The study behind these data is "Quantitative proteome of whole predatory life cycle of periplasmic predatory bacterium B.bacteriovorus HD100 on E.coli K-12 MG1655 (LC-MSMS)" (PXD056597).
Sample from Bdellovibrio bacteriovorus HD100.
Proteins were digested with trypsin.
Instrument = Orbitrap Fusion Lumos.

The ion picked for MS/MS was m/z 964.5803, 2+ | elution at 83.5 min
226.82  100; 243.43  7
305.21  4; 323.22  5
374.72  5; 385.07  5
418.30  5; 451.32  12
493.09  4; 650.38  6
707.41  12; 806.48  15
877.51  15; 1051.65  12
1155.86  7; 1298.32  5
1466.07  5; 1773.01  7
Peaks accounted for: [(305.21, "intact tag"), (451.32, "y1"), (650.38, "b3"), (707.41, "b4"), (806.48, "b5"), (877.51, "b6"), (1051.65, "y7")]
Peptide: (tmtpro)-TMIGVAPTAAFIK(tmtpro)
Confidence in the match: 0.90
Runners-up: none
Modifications: a TMTpro tag on the N-terminus and a TMTpro tag on K13
Chemical formula: C77[13C]14H152N16[15N]4O22S
Calculated monoisotopic mass: 1927.1462 Da
Precursor error: -0.1 ppm
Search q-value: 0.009
Residues whose order the peaks leave open: T1-I3, P7-I12